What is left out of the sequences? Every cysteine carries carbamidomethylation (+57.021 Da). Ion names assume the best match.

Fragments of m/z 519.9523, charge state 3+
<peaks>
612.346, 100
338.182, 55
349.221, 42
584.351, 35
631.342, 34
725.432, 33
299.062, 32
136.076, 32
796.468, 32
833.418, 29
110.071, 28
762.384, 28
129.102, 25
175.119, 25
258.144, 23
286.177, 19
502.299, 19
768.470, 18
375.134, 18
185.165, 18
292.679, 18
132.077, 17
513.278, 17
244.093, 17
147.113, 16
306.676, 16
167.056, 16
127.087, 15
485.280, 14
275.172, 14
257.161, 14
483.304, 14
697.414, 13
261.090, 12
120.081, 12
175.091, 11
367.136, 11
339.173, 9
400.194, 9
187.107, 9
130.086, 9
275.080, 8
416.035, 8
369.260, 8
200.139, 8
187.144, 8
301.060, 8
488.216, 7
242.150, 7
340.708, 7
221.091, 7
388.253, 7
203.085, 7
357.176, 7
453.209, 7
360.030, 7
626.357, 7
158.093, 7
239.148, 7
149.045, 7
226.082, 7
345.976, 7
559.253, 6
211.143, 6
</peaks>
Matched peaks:
* 612.35 = b5+
* 584.35 = a5+
* 631.34 = y5+
* 725.43 = b6+
* 796.47 = b7+
* 833.42 = y7+
* 762.38 = y6+
* 129.10 = y1-H2O+
* 258.14 = y2-NH3+
* 502.30 = y4+
* 768.47 = a7+
* 375.13 = int MEN
* 185.17 = a2+
* 513.28 = int IRNE
* 147.11 = y1+
* 306.68 = b5++
* 275.17 = y2+
* 257.16 = y2-H2O+
* 483.30 = b4+
* 400.19 = int RNE
* 130.09 = y1-NH3+
* 369.26 = b3+
* 488.22 = int MENL
* 388.25 = y3+
* 357.18 = int NEL
Sequence: VIRNELAMENLQK
Reliability: near certain, 99%
Not ruled out: none
Mods: none; Elemental formula: C66H116N20O21S; Calculated monoisotopic mass: 1556.8345 Da; Precursor error: +0.4 ppm; Bond coverage: 10 of 12; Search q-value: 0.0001; Measured neutral mass: 1556.835 Da; Order taken from the database: V1-R3

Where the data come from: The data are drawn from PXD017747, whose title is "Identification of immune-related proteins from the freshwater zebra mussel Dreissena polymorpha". Sample origin: Dreissena polymorpha. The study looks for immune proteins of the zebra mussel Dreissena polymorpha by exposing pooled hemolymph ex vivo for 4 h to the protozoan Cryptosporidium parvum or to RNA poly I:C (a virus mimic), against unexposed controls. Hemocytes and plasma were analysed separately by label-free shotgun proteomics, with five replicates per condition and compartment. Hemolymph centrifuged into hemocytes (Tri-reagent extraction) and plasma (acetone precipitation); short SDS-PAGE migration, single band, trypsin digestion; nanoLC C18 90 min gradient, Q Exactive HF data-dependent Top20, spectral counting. Proteins were subjected to digestion with trypsin. Spectra were acquired on Q Exactive HF.